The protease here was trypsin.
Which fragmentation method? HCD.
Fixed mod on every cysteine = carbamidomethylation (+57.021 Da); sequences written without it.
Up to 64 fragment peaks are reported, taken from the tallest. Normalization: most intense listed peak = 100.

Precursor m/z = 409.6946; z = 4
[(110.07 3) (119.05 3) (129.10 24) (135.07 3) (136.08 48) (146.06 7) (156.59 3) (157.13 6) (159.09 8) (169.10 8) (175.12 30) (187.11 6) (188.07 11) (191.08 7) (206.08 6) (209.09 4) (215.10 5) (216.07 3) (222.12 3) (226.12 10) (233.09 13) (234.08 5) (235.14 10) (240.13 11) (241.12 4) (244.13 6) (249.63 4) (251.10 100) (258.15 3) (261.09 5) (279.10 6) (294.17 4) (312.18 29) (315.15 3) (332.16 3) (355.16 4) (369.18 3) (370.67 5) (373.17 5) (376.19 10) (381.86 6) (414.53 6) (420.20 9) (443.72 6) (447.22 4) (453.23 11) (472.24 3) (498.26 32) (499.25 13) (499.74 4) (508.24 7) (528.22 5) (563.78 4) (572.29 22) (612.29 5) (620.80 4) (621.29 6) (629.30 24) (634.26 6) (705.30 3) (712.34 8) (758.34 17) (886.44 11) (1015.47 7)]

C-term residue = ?
Arginine (R)

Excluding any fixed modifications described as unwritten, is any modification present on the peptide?
The answer is no.

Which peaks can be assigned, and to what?
110.07 → imm. H
136.08 → imm. Y
156.59 → y2^2+
159.09 → imm. W
175.12 → y1
187.11 → internal-VD-CO
215.10 → internal-VD
240.13 → internal-KE-H2O
241.12 → y3-NH3^2+
244.13 → internal-DK
249.63 → y3^2+
251.10 → a2
258.15 → internal-KE
261.09 → b2-H2O
279.10 → b2
294.17 → y2-H2O
312.18 → y2
315.15 → y4^2+
355.16 → internal-DKE-H2O
370.67 → y5-H2O^2+
373.17 → internal-DKE
381.86 → y8^3+
420.20 → y9^3+
443.72 → y6^2+
453.23 → y10^3+
472.24 → internal-VDKE
498.26 → y3
508.24 → y7^2+
563.78 → y8-NH3^2+
572.29 → y8^2+
620.80 → y9-H2O^2+
621.29 → b5
629.30 → y4
758.34 → y5
886.44 → y6
1015.47 → y7

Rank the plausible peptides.
DYVDKEKEMWHR
ID confidence: 99%

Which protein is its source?
Inactive peptidyl-prolyl cis-trans isomerase FKBP6 (FKBP6, O75344), residues 302 to 313.

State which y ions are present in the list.
y1, y2, y3, y4, y5, y6, y7, y8, y9 and y10.

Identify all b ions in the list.
b2 and b5.